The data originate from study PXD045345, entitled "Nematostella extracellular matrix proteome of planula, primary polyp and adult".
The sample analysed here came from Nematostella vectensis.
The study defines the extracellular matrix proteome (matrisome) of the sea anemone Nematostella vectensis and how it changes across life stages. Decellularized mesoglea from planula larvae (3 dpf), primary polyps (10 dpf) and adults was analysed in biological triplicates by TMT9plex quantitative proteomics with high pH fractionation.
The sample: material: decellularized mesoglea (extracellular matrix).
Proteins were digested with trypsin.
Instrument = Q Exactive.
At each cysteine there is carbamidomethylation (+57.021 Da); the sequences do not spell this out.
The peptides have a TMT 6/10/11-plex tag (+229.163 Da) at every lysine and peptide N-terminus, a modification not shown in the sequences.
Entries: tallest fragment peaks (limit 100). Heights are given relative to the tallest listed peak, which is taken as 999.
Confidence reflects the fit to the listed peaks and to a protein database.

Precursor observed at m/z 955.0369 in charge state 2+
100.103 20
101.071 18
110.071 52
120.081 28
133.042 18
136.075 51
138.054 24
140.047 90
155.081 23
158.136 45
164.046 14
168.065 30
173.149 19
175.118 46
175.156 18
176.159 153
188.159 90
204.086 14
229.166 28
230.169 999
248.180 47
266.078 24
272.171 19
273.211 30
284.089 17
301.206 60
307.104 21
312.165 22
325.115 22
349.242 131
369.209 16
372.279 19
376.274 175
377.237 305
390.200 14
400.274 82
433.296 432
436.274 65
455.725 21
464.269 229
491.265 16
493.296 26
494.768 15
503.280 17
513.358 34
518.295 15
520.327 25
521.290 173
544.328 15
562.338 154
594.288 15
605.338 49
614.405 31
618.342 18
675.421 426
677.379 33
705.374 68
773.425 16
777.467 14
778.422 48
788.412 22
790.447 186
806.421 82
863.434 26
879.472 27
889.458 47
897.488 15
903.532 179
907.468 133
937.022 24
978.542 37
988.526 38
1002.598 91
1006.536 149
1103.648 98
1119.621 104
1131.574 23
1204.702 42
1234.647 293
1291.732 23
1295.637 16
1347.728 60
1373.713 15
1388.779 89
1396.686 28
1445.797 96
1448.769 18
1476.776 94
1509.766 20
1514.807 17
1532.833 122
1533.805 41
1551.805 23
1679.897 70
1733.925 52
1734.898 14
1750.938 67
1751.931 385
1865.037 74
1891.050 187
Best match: FSGPSTTVIDLEGK
Reliability: secure, 99%
Elemental formula: C80[13C]8H143N17[15N]2O27
Intensity explained: 69%
Residues the ladder does not order: none
Fragment ions:
376.274  y1
433.296  y2
562.338  y3
675.421  y4
790.447  y5
903.532  y6
1002.598  y7
1103.648  y8
1204.702  y9
1291.732  y10
1388.779  y11
1445.797  y12
1532.833  y13
377.237  b1
464.269  b2
521.290  b3
618.342  b4
705.374  b5
806.421  b6
907.468  b7
1006.536  b8
1119.621  b9
1234.647  b10
1347.728  b11
1476.776  b12
1533.805  b13
544.328  y3-H2O
773.425  y5-NH3
503.280  b3-H2O
788.412  b6-H2O
889.458  b7-H2O
988.526  b8-H2O
349.242  a1
436.274  a2
493.296  a3
677.379  a5
778.422  a6
879.472  a7
978.542  a8
1448.769  a12
155.081  int(GP)
120.081  immonium F
230.169  cleaved tag